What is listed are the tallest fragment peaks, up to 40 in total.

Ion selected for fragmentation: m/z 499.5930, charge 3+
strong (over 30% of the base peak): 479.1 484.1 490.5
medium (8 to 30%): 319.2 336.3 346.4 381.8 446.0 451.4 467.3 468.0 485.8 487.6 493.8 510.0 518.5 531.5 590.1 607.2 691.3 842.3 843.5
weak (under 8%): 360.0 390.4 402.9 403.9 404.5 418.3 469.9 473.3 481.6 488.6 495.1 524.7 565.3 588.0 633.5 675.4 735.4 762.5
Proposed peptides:
  [TMTpro]-IIC[Carbamidomethyl]AQQC[Carbamidomethyl]SGR | near certain
Bond coverage: 8 of 9
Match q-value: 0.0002
Protein match: Epidermal growth factor receptor (EGFR, P00533)
Location: 213-222
Taxon: Homo sapiens
Order taken from the database: G9-R10
Assignments: 479.1 (y_4), 484.1 (y_8++), 346.4 (b_3++), 607.2 (y_5), 493.8 (parent-H2O+++), 446.0 (b_5++), 691.3 (b_3), 531.5 (b_2), 510.0 (b_6++), 319.2 (y_3), 403.9 (y_7++), 762.5 (b_4), 633.5 (b_8++), 418.3 (b_1), 735.4 (y_6), 390.4 (a_1)

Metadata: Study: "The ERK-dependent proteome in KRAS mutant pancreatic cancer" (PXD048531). The origin of the sample is Homo sapiens. The sample: material: cultured cells; health: pancreatic ductal adenocarcinoma (KRAS mutant); extract: total peptides (global proteome); multiplexed conditions: SCH772984 1 uM vs vehicle (DMSO), 1 h and 24 h; fraction: 8. Proteins were cut into peptides with trypsin. Instrument = Orbitrap Fusion Lumos; fragmentation = CID. Fragment tolerance: 0.5 m/z.